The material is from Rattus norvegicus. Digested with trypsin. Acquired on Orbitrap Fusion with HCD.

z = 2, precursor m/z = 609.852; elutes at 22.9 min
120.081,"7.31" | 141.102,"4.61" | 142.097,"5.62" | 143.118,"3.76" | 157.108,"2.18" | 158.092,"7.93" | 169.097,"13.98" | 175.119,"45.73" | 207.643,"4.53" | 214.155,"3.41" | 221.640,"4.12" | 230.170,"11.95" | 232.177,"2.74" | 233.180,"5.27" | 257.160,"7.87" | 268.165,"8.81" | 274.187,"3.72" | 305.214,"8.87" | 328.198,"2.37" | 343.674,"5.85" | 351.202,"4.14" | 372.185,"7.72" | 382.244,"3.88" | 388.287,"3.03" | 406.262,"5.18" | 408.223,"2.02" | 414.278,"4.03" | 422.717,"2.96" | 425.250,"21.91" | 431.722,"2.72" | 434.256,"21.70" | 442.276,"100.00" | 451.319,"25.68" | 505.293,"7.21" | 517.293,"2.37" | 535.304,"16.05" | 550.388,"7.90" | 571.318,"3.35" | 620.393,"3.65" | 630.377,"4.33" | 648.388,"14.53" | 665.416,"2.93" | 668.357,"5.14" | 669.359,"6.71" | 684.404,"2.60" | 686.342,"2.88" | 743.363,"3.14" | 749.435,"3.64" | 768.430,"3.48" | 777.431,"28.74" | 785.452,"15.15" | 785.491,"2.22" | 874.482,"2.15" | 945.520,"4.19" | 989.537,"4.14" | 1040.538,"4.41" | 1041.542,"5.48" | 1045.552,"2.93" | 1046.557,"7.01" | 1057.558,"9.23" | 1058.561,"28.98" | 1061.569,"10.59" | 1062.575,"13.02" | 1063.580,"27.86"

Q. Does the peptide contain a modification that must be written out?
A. Yes, the peptide is modified: a TMTpro tag on the N-terminus.

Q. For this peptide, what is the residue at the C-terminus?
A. Arginine, written R.

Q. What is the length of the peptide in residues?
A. The peptide has 8 residues.

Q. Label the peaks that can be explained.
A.
141.10  int(PA-CO)
157.11  y1-H2O
158.09  y1-NH3
169.10  int(PA)
175.12  y1
221.64  y4 2+
257.16  y2-NH3
268.17  int(PAV)
274.19  y2
305.21  intact tag
328.20  y3-NH3
406.26  a1
425.25  y4-NH3
434.26  b1
442.28  y4
517.29  b2-H2O
535.30  b2
571.32  y5
620.39  a3
630.38  b3-H2O
648.39  b3
684.40  y6
749.44  a4
768.43  y7-NH3
777.43  b4
785.45  y7
874.48  b5
945.52  b6

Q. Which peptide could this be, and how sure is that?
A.
* [TMTpro]-ETIEPAVR	firm